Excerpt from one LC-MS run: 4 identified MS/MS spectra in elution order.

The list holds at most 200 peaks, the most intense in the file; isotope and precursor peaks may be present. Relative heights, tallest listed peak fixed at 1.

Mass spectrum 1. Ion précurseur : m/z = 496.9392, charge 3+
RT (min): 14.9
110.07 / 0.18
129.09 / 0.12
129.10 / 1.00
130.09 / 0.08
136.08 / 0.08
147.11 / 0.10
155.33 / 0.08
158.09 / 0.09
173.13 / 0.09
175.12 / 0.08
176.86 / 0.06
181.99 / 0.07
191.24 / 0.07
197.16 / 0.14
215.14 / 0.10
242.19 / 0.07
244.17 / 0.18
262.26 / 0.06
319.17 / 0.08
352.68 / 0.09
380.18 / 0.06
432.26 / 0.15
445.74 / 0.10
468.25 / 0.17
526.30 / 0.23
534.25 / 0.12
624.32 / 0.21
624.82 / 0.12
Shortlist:
1. KIIEDTNDKLSGR	90%
Measured neutral mass: 1487.796 Da
Peaks accounted for: y11++ 624.32, y4 432.26, y11++ isotope 624.82, y8++ 445.74, y1-NH3 158.09, y3 319.17, y1 175.12, b2 242.19

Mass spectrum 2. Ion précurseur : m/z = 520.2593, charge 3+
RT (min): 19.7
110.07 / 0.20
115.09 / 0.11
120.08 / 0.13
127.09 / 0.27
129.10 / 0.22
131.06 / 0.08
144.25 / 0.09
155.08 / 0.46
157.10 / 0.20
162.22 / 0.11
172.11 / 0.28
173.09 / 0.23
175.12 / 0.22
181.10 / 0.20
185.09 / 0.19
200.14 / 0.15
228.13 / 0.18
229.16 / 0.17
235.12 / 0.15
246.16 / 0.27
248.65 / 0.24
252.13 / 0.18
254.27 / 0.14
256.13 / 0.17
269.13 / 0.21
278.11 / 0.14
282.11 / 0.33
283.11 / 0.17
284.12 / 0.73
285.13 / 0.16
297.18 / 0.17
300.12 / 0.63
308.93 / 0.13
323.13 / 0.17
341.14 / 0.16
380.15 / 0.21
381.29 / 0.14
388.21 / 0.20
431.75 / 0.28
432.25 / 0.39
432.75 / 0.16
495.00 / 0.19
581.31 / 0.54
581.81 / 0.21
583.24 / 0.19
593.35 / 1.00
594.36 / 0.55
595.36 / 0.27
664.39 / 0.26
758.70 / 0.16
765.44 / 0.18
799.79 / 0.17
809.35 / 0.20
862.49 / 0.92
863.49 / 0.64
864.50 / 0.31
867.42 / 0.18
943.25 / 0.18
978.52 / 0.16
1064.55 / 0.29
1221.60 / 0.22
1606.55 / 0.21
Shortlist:
1. GGPGEPSDPTAPHIAR	99%
Measured neutral mass: 1557.756 Da
Peaks accounted for: y5 593.35, y8 862.49, internal PGE 284.12, y8 isotope 863.49, internal PSD 300.12, y5 isotope 594.36, y11++ 581.31, internal PSD-H2O 282.11, y10 1064.55, y8++ 431.75, y5 2nd isotope 595.36, y2 246.16, y6 664.39, y4++ 248.65, y1 175.12, b4 269.13, y11++ isotope 581.81, b5-H2O 380.15, Imm-H 110.07, internal PGEPSD 583.24, y7 765.44, y5++ 297.18, internal PGE isotope 285.13, internal GPGE 341.14

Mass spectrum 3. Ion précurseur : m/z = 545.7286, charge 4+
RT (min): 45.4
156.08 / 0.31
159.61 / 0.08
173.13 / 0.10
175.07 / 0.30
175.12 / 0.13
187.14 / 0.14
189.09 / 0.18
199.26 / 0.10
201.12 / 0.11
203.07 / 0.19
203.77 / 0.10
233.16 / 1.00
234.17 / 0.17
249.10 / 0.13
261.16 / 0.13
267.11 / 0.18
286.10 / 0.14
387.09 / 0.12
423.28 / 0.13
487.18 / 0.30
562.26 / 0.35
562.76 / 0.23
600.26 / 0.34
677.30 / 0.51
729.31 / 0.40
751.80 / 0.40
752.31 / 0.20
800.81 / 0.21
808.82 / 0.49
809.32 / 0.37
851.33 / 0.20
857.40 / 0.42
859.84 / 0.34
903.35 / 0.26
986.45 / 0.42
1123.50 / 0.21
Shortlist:
1. FLDSTNC(mmts)TEHEKELYC(mmts)R	99%
Measured neutral mass: 2178.885 Da
Peaks accounted for: a2 233.16, y10++ 677.30, y12++ 808.82, y6 857.40, y7 986.45, y5 729.31, y11++ 751.80, y12++ isotope 809.32, y8++ 562.26, y4 600.26, y3 487.18, internal DS-CO 175.07, y8++ isotope 562.76, y8 1123.50, y11++ isotope 752.31, internal DS 203.07, internal ST 189.09, internal EH 267.11, a2 isotope 234.17, internal EH-H2O 249.10, b2 261.16, y1 175.12

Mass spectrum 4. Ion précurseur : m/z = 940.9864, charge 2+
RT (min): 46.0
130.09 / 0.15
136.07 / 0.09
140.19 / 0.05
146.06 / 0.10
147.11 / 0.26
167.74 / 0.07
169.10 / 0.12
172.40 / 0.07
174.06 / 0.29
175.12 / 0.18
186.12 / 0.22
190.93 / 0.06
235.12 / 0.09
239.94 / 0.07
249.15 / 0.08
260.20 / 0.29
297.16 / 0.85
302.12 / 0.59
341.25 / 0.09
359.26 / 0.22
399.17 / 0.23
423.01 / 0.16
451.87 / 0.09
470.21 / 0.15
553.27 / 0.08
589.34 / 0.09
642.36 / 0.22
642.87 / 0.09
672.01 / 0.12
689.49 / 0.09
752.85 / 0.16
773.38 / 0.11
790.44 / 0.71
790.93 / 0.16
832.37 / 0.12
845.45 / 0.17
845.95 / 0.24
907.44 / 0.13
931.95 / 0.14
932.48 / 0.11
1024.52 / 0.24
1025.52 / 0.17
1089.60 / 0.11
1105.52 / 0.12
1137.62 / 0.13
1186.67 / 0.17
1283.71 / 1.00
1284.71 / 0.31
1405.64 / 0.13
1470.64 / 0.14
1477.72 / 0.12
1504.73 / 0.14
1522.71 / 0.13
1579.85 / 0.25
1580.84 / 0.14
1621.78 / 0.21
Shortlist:
1. (ac)-MQPAQPHQNTFTVVIK	99%
Measured neutral mass: 1879.958 Da
Peaks accounted for: y11 1283.71, internal QPA 297.16, y14++ 790.44, b2 302.12, y11 isotope 1284.71, y2 260.20, b1 174.06, y1 147.11, y14 1579.85, y15-NH3++ 845.95, b3 399.17, y11++ 642.36, y3 359.26, b14 1621.78, y10 1186.67, y15-H2O++ 845.45, y14++ isotope 790.93, b13-H2O++ 752.85, b4 470.21, y1-NH3 130.09, y14 isotope 1580.84, b13 1522.71, b12-H2O 1405.64, b7 832.37, internal PA 169.10, parent-NH3++ 932.48, a1 146.06, internal PH 235.12, y3-H2O 341.25

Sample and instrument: Material from Diaphorina citri was analysed. The proteins had been digested by trypsin. MS used: Q Exactive.